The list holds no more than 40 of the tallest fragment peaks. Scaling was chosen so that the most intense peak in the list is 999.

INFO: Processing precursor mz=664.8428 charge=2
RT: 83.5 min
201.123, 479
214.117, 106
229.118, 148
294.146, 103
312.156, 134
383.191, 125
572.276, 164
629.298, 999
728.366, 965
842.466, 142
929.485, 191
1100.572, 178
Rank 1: EVTASLVGPD[Carbamidomethyl]AGR
Chance of being right: 0.35
Also possible: other, 0.65
Neutral mass: 1327.671 Da
Identified fragments: a2 = 201.123; b2 = 229.118; b3-H2O = 312.156; b4-H2O = 383.191; y5 = 572.276; y6 = 629.298; y7 = 728.366; y11 = 1100.572

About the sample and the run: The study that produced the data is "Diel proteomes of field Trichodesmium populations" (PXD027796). The sample: organism: Trichodesmium; material: colonies of mixed morphology; setting: open ocean surface, subtropical Atlantic; extract: SDS protein extract, tryptic digest. For digestion, trypsin was used. Run on Q Exactive HF.